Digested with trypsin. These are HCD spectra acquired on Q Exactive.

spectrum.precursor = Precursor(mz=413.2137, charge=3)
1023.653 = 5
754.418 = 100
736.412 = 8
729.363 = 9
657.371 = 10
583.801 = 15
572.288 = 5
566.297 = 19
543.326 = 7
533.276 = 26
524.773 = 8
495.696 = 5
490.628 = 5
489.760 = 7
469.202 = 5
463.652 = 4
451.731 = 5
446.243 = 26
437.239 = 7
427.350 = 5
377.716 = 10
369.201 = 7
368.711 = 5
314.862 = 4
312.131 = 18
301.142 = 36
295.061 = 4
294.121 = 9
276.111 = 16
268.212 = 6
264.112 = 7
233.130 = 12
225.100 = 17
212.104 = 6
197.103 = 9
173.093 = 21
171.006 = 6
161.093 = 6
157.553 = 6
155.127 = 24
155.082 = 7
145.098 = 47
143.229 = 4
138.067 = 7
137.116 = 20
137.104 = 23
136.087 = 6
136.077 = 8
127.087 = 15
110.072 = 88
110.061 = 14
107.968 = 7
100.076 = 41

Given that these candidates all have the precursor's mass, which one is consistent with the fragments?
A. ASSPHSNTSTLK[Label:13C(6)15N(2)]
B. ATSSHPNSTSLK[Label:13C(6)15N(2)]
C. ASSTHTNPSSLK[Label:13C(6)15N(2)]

Answer B: ATSSHPNSTSLK[Label:13C(6)15N(2)].

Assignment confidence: 0.99
What each peak is:
imm(H) 110.072
y1-H2O+ 137.116
a2+ 145.098
b2-H2O+ 155.082
y1+ 155.127
b2+ 173.093
int. SH-CO 197.103
int. PN 212.104
int. SH 225.100
y2+ 268.212
int. SSH-H2O 294.121
int. SSH 312.131
y7-H2O++ 368.711
y7-NH3++ 369.201
y7++ 377.716
y8-H2O++ 437.239
y8++ 446.243
y9++ 489.760
y10++ 533.276
y5+ 543.326
y11++ 583.801
y6+ 657.371
y7-H2O+ 736.412
y7+ 754.418